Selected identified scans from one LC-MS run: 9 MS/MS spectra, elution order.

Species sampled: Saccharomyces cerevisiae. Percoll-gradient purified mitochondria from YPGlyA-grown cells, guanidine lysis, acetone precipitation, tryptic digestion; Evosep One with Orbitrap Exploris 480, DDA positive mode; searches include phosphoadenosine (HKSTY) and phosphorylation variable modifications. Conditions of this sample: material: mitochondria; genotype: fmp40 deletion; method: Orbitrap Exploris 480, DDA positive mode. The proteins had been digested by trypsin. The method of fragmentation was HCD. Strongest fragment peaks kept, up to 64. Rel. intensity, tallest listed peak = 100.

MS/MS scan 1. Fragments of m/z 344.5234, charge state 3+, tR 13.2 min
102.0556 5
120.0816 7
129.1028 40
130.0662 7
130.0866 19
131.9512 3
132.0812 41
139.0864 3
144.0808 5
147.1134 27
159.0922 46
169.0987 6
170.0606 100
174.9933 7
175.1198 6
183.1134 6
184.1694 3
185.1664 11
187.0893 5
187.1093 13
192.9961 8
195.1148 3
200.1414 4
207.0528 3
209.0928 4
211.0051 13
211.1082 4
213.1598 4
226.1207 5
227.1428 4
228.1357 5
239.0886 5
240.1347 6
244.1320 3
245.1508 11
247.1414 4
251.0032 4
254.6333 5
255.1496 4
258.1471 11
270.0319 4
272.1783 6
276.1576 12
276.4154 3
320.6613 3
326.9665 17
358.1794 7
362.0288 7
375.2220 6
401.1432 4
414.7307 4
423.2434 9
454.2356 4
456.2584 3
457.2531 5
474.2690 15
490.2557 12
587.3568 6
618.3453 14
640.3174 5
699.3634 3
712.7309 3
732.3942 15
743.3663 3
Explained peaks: 147.1134: y1 +K; 276.1576: y2 +E; 375.2220: y3 +V; 490.2557: y4 +D; 618.3453: y5 +K; 732.3942: y6 +N; 423.2434: y7^2+ +L; 129.1028: y1-18; 130.0866: y1-17; 258.1471: y2-18; 130.0662: y2-17^2+; 414.7307: y7-17^2+; 640.3174: b5-17; 320.6613: b5-17^2+; 272.1783: a2; 102.0556: imm E; 159.0922: imm W
Best hit: WLNKDVEK
Posterior probability: 0.99

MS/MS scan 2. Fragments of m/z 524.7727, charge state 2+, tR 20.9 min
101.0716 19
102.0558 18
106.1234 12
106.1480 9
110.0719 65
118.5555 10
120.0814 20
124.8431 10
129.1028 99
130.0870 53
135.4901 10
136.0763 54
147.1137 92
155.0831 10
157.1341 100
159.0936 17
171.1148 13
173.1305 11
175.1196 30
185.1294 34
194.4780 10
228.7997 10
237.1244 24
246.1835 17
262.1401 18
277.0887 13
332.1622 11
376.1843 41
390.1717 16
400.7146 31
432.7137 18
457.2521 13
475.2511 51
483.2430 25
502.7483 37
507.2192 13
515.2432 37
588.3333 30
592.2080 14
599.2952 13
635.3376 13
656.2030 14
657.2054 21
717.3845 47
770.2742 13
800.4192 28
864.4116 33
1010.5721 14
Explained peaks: 147.1137: y1 +K; 262.1401: y2 +D; 376.1843: y3 +N; 475.2511: y4 +V; 588.3333: y5 +I; 717.3845: y6 +E; 864.4116: y7 +M[Oxidation]; 432.7137: y7^2+; 185.1294: b2 +AL; 332.1622: b3 +M[Oxidation]; 129.1028: y1-18; 130.0870: y1-17; 800.4192: y7-64; 400.7146: y7-64^2+; 157.1341: a2; 277.0887: int(M[Oxidation]E); 390.1717: int(LM[Oxidation]E); 102.0558: imm E
Best hit: ALM[Oxidation]EIVNDK
Posterior probability: 0.99

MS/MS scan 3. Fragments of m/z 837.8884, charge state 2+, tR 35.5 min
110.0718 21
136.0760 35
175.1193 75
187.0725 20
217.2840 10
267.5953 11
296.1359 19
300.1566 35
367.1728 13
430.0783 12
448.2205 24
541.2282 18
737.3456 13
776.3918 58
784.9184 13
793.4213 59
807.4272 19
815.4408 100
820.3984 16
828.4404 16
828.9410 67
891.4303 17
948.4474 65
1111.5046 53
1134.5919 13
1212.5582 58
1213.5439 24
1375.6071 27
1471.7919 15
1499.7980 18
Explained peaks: 175.1193: y1 +R; 448.2205: y4 +SAD; 776.3918: y8; 891.4303: y9 +D; 948.4474: y10 +G; 1111.5046: y11 +Y; 1212.5582: y12 +T; 1375.6071: y13 +Y; 187.0725: b2 +GE; 300.1566: b3 +I; 136.0760: imm Y
Best hit: GEIYTYGDGSAISADR
Posterior probability: 0.99

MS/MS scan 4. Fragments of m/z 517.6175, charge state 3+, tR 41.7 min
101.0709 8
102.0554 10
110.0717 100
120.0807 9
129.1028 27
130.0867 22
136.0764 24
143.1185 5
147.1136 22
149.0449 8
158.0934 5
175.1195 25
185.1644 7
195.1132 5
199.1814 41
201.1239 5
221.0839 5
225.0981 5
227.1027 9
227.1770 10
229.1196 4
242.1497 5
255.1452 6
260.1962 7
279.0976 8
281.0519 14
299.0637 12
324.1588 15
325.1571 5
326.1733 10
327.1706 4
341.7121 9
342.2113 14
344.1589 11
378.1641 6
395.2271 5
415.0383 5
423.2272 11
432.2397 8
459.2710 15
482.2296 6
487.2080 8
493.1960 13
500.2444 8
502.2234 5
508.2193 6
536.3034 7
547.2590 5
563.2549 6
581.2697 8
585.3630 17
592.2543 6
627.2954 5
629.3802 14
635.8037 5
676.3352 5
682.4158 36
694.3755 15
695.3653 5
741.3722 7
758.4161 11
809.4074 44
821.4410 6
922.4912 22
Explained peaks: 175.1195: y1 +R; 459.2710: y4 +GLN; 629.3802: y6 +GI; 758.4161: y7 +E; 536.3034: y10^2+ +TIV; 581.2697: b5; 158.0934: y1-17; 563.2549: b5-18; 676.3352: b6-18; 101.0709: imm Q; 102.0554: imm E; 110.0717: imm H
Best hit: HQVDTIVEGIGLNR
Posterior probability: 0.90

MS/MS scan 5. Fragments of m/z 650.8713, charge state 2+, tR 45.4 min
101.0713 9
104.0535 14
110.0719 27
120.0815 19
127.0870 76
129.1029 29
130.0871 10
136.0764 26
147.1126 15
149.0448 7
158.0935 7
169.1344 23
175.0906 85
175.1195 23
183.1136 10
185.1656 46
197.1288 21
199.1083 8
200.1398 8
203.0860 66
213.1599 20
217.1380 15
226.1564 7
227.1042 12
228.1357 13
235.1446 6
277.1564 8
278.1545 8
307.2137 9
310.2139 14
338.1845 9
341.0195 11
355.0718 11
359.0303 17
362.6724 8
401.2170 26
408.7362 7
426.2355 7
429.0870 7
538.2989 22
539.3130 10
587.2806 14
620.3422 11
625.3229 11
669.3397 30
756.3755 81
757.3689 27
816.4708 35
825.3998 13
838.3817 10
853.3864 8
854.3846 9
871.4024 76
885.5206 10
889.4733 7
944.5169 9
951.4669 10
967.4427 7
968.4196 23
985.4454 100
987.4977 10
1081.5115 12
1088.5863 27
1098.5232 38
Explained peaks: 147.1126: y1 +K; 278.1545: y2 +M; 620.3422: y5 +TQI; 816.4708: y7 +PV; 408.7362: y7^2+; 1088.5863: y10 +TGN; 213.1599: b2 +IV; 129.1029: y1-18; 130.0871: y1-17; 185.1656: a2; 101.0713: imm Q; 104.0535: imm M
Best hit: IVTGNPVTQIMK
Posterior probability: 0.90

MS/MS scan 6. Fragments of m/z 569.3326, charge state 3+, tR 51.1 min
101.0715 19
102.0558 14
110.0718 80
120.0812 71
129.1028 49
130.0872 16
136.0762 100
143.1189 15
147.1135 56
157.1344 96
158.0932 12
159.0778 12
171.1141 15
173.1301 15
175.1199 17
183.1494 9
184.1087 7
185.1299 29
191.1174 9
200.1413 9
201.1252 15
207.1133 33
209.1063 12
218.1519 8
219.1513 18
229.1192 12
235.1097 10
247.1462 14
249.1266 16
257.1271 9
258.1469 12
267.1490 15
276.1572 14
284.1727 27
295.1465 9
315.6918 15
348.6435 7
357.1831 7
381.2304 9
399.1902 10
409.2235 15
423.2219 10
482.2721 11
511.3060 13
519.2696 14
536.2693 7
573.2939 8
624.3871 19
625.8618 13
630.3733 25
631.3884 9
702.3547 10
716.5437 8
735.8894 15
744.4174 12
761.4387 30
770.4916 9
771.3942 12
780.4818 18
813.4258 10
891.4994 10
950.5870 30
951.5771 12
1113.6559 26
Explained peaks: 147.1135: y1 +K; 284.1727: y2 +H; 511.3060: y4 +NL; 624.3871: y5 +I; 780.4818: y7 +GV; 950.5870: y9 +GI; 1113.6559: y10 +Y; 625.8618: y11^2+ +H; 761.4387: y14^2+ +SLA; 185.1299: b2 +AL; 813.4258: b8; 129.1028: y1-18; 130.0872: y1-17; 267.1490: y2-17; 157.1344: a2; 143.1189: int(GI-28); 171.1141: int(GI); 173.1301: int(LS-28); 201.1252: int(LS); 209.1063: int(AH); 409.2235: int(SLAH); 110.0718: imm H; 136.0762: imm Y
Best hit: ALSLAHYGIGVINLHK
Posterior probability: 0.99

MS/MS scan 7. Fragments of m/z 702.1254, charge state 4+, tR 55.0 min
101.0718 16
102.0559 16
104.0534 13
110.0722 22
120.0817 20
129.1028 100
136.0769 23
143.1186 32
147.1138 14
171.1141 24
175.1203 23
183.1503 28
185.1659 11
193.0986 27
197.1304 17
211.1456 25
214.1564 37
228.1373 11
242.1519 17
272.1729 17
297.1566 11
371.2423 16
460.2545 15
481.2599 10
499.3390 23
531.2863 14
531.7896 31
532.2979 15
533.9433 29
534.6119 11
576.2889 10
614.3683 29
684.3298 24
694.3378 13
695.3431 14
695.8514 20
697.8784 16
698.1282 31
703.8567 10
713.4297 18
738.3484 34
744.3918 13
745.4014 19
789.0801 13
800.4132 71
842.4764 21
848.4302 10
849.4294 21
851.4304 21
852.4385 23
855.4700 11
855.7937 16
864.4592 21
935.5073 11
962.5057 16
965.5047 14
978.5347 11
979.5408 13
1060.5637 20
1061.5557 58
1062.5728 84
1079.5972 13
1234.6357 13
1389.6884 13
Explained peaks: 175.1203: y1 +R; 272.1729: y2 +P; 371.2423: y3 +V; 499.3390: y4 +K; 614.3683: y5 +D; 713.4297: y6 +V; 842.4764: y7 +E; 1060.5637: y9 +SM; 1389.6884: y12 +AEE; 695.3431: y12^2+; 800.4132: y14^2+ +PL; 533.9433: y14^3+; 864.4592: y15^2+ +K; 242.1519: b2 +QI; 848.4302: b8-18; 962.5057: b9-17; 481.2599: b9-18^2+; 531.2863: b10-17^2+; 101.0718: a1; 214.1564: a2; 697.8784: precursor-17^4+; 102.0559: imm E; 104.0534: imm M; 110.0722: imm H; 695.8514: y12^2+ iso1; 698.1282: precursor-17^4+ iso1
Best hit: QILSHATDLVKPLAEESMEVDKVPR
Posterior probability: 0.90
Likely interfering peptide: GLGNPLLYDGVER, 2+, precursor 701.87. Ions: 171.1141: b2; 228.1373: b3; 460.2545: y4; 738.3484: y6; 851.4304: y7

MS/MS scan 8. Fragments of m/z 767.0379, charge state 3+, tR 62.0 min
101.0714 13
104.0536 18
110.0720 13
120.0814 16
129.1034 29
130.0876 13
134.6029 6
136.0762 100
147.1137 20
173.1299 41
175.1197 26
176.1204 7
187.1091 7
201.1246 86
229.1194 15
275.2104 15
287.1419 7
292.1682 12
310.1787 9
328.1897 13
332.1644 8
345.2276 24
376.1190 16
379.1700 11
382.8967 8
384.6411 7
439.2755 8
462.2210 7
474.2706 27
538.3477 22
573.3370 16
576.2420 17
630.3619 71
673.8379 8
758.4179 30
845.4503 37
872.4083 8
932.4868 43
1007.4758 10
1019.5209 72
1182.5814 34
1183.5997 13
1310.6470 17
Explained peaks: 175.1197: y1 +R; 345.2276: y3 +GI; 474.2706: y4 +E; 573.3370: y5 +V; 630.3619: y6 +G; 758.4179: y7 +Q; 845.4503: y8 +S; 932.4868: y9 +S; 1019.5209: y10 +S; 1182.5814: y11 +Y; 1310.6470: y13 +GA; 201.1246: b2 +SL; 332.1644: b3 +M; 576.2420: b5 +ED; 173.1299: a2; 187.1091: int(SV); 229.1194: int(DI); 376.1190: int(MED); 101.0714: imm Q; 104.0536: imm M; 136.0762: imm Y
Best hit: SLMEDIGGSVGAYSSSQGVEGIR
Posterior probability: 0.99

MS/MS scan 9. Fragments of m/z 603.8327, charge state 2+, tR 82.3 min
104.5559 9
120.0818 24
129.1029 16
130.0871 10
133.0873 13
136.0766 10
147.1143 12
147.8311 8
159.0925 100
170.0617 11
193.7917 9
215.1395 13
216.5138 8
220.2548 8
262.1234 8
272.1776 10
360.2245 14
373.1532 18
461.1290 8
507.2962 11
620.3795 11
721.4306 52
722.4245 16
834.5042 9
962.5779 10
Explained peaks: 147.1143: y1 +K; 360.2245: y3 +NV; 507.2962: y4 +F; 620.3795: y5 +L; 721.4306: y6 +T; 834.5042: y7 +I; 373.1532: b3 +ADW; 129.1029: y1-18; 130.0871: y1-17; 215.1395: int(IT); 120.0818: imm F; 159.0925: imm W
Best hit: ADWITLFNVK
Posterior probability: 0.99